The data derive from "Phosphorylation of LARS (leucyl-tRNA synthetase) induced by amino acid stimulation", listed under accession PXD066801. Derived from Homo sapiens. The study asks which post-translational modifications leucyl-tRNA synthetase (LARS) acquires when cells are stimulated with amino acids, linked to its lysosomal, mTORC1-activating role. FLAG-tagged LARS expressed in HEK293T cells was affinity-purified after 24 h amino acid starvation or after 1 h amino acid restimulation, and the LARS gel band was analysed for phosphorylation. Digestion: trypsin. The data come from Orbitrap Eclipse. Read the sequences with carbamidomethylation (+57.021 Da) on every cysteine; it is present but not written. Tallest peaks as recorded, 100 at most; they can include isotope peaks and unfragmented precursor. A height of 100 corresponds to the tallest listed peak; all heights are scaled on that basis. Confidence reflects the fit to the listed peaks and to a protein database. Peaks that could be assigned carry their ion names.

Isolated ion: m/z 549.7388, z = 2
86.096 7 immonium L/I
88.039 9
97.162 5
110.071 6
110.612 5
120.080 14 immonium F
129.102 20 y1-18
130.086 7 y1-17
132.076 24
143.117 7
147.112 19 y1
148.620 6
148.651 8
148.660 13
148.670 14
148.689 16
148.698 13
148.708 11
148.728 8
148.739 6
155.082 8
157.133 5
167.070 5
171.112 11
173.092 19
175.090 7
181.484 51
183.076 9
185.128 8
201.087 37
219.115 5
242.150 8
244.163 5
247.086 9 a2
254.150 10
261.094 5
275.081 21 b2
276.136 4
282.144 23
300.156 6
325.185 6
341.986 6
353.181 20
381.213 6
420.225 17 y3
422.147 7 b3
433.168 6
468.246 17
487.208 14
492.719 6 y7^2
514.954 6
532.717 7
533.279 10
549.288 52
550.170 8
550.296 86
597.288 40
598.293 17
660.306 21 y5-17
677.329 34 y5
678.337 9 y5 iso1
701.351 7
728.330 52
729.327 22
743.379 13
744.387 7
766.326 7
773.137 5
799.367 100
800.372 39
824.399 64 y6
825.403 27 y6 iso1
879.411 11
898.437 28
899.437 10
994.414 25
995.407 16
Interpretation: NCFQECLK
Estimated confidence: 0.98
Lower-ranked matches: -
Error: -0.3 ppm; Matched intensity: 22%; Bonds covered: 5 of 7; Species: Homo sapiens; Neutral mass: 1097.463 Da; Termini: one end was not made by the enzyme; Residues the ladder does not order: Q4-E5, C6-L7